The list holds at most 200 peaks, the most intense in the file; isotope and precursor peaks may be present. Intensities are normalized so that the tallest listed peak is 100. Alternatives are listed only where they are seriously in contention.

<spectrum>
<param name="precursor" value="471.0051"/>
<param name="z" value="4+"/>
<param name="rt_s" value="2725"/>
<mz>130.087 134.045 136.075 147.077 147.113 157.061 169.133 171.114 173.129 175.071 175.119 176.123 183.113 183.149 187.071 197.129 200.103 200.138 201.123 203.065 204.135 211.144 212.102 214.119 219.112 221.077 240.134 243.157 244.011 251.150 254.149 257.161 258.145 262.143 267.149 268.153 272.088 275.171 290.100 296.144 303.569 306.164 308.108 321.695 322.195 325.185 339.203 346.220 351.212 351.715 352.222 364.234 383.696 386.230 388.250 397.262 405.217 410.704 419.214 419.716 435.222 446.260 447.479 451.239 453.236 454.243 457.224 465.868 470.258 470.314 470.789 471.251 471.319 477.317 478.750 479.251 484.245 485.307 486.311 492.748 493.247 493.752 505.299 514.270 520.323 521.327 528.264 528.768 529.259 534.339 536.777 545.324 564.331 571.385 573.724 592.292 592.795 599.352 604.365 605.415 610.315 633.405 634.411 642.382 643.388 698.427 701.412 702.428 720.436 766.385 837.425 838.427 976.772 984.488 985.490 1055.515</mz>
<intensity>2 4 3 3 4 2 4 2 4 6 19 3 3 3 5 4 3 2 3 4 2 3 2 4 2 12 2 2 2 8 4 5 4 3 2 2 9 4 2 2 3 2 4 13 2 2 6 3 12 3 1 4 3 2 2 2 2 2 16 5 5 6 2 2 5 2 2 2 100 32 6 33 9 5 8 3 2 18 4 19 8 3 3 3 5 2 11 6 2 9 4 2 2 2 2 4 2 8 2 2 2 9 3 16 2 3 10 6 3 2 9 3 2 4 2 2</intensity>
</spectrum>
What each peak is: 147.11 [y1 +K] | 275.17 [y2 +Q] | 388.25 [y3 +L] | 485.31 [y4 +P] | 243.16 [y4^2] | 599.35 [y5 +N] | 698.43 [y6 +V] | 451.24 [b4] | 564.33 [b5 +L] | 766.39 [b7 +SD] | 383.70 [b7^2] | 837.43 [b8 +A] | 419.21 [b8^2] | 984.49 [b9 +F] | 492.75 [b9^2] | 1055.52 [b10 +A] | 528.26 [b10^2] | 592.29 [b11^2 +Q] | 130.09 [y1-17] | 257.16 [y2-18] | 258.15 [y2-17] | 410.70 [b8-17^2] | 325.19 [int. NPL] | 339.20 [int. PLQ] | 419.72 [b8^2 iso1] | 486.31 [y4 iso1] | 493.25 [b9^2 iso1] | 493.75 [b9^2 iso2] | 528.77 [b10^2 iso1] | 592.80 [b11^2 iso1] | 838.43 [b8 iso1] | 985.49 [b9 iso1]
Peptide: KGQHLSDAFAQVNPLQK, confident
Formula: C83H133N25O25 | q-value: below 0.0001 | Protein match: Glutathione S-transferase theta-1 (GSTT1, Q2NL00) | Precursor neutral mass: 1879.991 Da

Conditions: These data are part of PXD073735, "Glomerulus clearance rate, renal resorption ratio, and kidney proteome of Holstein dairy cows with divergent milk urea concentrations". The sample was taken from Bos taurus. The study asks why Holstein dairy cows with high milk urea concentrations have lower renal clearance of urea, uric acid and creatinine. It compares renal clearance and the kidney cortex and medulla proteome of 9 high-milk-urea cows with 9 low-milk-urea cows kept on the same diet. Digestion protease: trypsin. Which instrument? Q Exactive HF.